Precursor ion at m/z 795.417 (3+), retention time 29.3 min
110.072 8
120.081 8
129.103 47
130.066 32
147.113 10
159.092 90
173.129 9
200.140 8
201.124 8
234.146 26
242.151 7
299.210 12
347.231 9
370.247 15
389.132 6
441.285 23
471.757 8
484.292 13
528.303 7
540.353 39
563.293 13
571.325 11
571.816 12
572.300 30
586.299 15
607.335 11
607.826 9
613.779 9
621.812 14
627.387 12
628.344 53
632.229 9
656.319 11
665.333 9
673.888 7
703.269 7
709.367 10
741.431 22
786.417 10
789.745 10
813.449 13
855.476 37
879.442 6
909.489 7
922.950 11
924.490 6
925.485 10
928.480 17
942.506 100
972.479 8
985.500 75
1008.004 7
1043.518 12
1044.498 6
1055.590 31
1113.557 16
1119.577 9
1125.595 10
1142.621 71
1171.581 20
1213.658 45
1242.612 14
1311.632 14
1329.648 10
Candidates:
  KAVAAVSGEDGWASLSNLGSHISK | 0.99
Mods: none
Intensity explained: 85%
From protein: HTH OST-type domain-containing protein (DVU_0091, Q72FX2)
Residues: 169-192
Neutral mass: 2383.229 Da
Identified fragments:
110.072 8 imm(H)
120.081 8 ?
129.103 47 y(1)-H2O
130.066 32 ?
147.113 10 y(1)
159.092 90 imm(W)
173.129 9 internal SL-CO
200.140 8 b(2)
201.124 8 internal SL
234.146 26 y(2)
242.151 7 internal AVA
299.210 12 b(3)
347.231 9 y(3)
370.247 15 b(4)
389.132 6 internal SGED
441.285 23 b(5)
471.757 8 y(9)++
484.292 13 y(4)
528.303 7 y(10)++
540.353 39 b(6)
563.293 13 ?
571.325 11 y(5)
571.816 12 y(11)++
572.300 30 ?
586.299 15 b(12)++
607.335 11 y(12)++
607.826 9 ?
613.779 9 ?
621.812 14 b(13)++
627.387 12 b(7)
628.344 53 y(6)
632.229 9 ?
656.319 11 b(14)-H2O++
665.333 9 b(14)++
673.888 7 ?
703.269 7 ?
709.367 10 ?
741.431 22 y(7)
786.417 10 ?
789.745 10 precursor-NH3+++
813.449 13 b(9)
855.476 37 y(8)
879.442 6 ?
909.489 7 ?
922.950 11 y(18)++
924.490 6 y(9)-H2O
925.485 10 y(9)-NH3
928.480 17 b(10)
942.506 100 y(9)
972.479 8 y(19)++
985.500 75 b(11)
1008.004 7 y(20)++
1043.518 12 y(21)++
1044.498 6 ?
1055.590 31 y(10)
1113.557 16 ?
1119.577 9 b(23)++
1125.595 10 y(11)-NH3
1142.621 71 y(11)
1171.581 20 b(12)
1213.658 45 y(12)
1242.612 14 b(13)
1311.632 14 b(14)-H2O
1329.648 10 b(14)

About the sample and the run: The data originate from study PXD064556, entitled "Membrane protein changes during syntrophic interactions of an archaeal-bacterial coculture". The study's record names Nitratidesulfovibrio vulgaris str. Hildenborough and Methanococcus maripaludis S2. Sample conditions: material: whole cells; medium: CCMA medium, anaerobic, 37 °C; time: stationary phase. Peptides were generated by digestion with trypsin. Spectra from Orbitrap Exploris 480, fragmentation method HCD.